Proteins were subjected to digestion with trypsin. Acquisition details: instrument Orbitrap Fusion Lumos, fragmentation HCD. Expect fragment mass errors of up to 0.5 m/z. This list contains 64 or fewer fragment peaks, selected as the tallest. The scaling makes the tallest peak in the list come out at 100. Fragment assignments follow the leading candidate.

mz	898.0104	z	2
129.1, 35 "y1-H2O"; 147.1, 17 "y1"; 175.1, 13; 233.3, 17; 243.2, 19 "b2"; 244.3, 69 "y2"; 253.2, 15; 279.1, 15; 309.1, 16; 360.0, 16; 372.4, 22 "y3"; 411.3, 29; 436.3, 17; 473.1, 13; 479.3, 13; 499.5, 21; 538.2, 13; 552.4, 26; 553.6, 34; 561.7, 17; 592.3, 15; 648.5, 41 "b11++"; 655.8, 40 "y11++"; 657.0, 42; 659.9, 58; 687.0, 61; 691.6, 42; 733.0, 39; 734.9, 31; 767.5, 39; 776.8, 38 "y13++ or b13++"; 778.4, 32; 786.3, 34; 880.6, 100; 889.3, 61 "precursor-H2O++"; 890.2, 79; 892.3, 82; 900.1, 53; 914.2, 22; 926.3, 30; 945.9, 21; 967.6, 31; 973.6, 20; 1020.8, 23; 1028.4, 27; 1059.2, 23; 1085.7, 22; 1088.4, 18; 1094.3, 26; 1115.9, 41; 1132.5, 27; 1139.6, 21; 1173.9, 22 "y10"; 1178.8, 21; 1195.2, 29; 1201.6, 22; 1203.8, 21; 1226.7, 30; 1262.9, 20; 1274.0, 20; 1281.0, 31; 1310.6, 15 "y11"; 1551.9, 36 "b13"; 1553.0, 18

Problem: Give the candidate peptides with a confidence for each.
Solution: EIIEHGIELFNKKPK - very strong, 98%

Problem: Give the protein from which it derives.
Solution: Brefeldin A-inhibited guanine nucleotide-exchange protein 2 (Arfgef2, A2A5R2), residues 652 to 666.

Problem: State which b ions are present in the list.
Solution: b2, b11 and b13.

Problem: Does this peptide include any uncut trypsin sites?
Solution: 1, namely after K12.

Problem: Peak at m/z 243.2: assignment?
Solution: Peak at m/z 243.2, assigned b2: the first 2 residues (EI), charge 1+.